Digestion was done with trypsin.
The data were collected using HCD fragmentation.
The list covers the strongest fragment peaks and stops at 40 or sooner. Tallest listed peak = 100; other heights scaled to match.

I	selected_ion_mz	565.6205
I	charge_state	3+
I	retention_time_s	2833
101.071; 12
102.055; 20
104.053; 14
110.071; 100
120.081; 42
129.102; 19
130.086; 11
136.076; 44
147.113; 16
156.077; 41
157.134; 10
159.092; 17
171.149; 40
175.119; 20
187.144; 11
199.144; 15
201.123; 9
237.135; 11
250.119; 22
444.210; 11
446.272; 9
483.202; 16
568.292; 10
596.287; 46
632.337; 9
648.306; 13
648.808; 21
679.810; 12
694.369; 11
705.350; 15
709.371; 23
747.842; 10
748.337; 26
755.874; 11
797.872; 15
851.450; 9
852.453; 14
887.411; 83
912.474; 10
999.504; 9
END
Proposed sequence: HVDMLIVPLRDEEE (leaning, 80%); or none of these (doubtful, 20%)
Matched peaks: 102.055 is imm. E | 104.053 is imm. M | 110.071 is imm. H | 237.135 is b2 | 444.210 is y7^2 | 483.202 is b4 | 568.292 is a5 | 596.287 is b5 | 709.371 is b6 | 887.411 is y7